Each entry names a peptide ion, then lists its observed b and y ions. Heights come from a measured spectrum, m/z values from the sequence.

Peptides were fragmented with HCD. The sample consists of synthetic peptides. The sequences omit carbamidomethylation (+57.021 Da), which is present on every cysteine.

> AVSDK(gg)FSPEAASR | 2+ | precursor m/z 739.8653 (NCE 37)
171.11 <0.14> "b2"; 175.12 <0.10> "y1"; 258.14 <0.03> "b3"; 262.15 <0.08> "y2"
315.66 <0.01> "y6²⁺"; 333.19 <0.10> "y3"; 373.17 <0.02> "b4"; 404.23 <0.23> "y4"
533.27 <0.05> "y5"; 553.78 <0.02> "y9²⁺"; 615.31 <0.02> "b5"; 630.32 <0.77> "y6"
717.35 <1.00> "y7"; 864.42 <0.99> "y8"; 1106.56 <0.16> "y9"; 1221.59 <0.07> "y10"
1308.62 <0.19> "y11"

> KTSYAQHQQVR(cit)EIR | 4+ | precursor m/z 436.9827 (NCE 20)
175.12 <0.04> "y1"; 276.14 <0.03> "b5²⁺"; 288.20 <0.16> "y2"; 317.18 <0.01> "b3"
337.20 <0.01> "y5²⁺"; 358.18 <0.06> "b9³⁺"; 391.20 <0.03> "b10³⁺"; 417.25 <0.62> "y3"
422.56 <0.01> "y10³⁺"; 472.73 <0.11> "b8²⁺"; 480.25 <0.09> "b4"; 536.76 <1.00> "b9²⁺"
539.61 <0.01> "y13³⁺"; 551.28 <0.01> "b5"; 574.33 <0.11> "y4"; 586.30 <0.46> "b10²⁺"

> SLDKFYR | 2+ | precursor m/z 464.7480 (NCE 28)
201.12 <0.20> "b2"; 307.18 <0.04> "y4²⁺"; 316.15 <0.10> "b3"; 338.18 <0.01> "y2"
364.69 <0.12> "y5²⁺"; 421.23 <0.12> "y6²⁺"; 485.25 <0.03> "y3"; 613.35 <0.29> "y4"
728.37 <1.00> "y5"; 841.46 <0.02> "y6"

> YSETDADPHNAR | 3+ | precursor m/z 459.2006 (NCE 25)
175.12 <0.02> "y1"; 246.16 <0.03> "y2"; 249.13 <0.08> "y4²⁺"; 251.10 <0.16> "b2"
297.66 <1.00> "y5²⁺"; 355.17 <0.03> "y6²⁺"; 360.20 <0.09> "y3"; 380.15 <0.02> "b3"
390.69 <0.11> "y7²⁺"; 448.20 <0.13> "y8²⁺"; 481.19 <0.02> "b4"; 497.26 <0.07> "y4"
498.73 <0.36> "y9²⁺"; 563.25 <0.31> "y10²⁺"; 594.31 <0.42> "y5"; 596.22 <0.02> "b5"
606.77 <0.50> "y11²⁺"; 709.34 <0.08> "y6"; 780.37 <0.05> "y7"; 782.28 <0.04> "b7"
895.40 <0.06> "y8"; 996.45 <0.05> "y9"

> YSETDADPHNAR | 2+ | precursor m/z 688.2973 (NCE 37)
175.12 <0.04> "y1"; 246.16 <0.03> "y2"; 251.10 <0.07> "b2"; 360.20 <0.06> "y3"
497.26 <0.04> "y4"; 498.73 <0.02> "y9²⁺"; 594.31 <1.00> "y5"; 709.34 <0.04> "y6"
780.37 <0.06> "y7"; 895.40 <0.06> "y8"; 996.45 <0.08> "y9"; 1125.49 <0.03> "y10"
1212.52 <0.03> "y11"

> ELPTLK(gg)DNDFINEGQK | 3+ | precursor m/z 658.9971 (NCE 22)
147.11 <0.02> "y1"; 243.13 <0.14> "b2"; 332.19 <0.03> "y3"; 344.68 <0.03> "y6²⁺"
418.22 <0.02> "y7²⁺"; 461.24 <0.02> "y4"; 554.32 <0.03> "b5"; 575.28 <0.17> "y5"
590.27 <0.02> "y10²⁺"; 644.31 <0.01> "b10²⁺"; 688.36 <0.17> "y6"; 711.34 <0.11> "y11²⁺"
767.88 <0.07> "y12²⁺"; 818.40 <0.08> "y13²⁺"; 835.43 <0.07> "y7"; 866.93 <1.00> "y14²⁺"
950.46 <0.03> "y8"

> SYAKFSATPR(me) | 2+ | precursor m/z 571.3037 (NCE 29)
189.13 <0.06> "y1"; 251.10 <0.28> "b2"; 286.19 <0.04> "y2"; 322.14 <0.10> "b3"
387.24 <0.04> "y3"; 410.74 <0.25> "y7²⁺"; 446.26 <0.27> "y8²⁺"; 450.23 <0.06> "b4"
458.27 <0.08> "y4"; 527.79 <0.07> "y9²⁺"; 545.30 <0.50> "y5"; 597.30 <0.12> "b5"
692.37 <1.00> "y6"; 820.47 <0.20> "y7"; 856.42 <0.02> "b8"; 891.50 <0.23> "y8"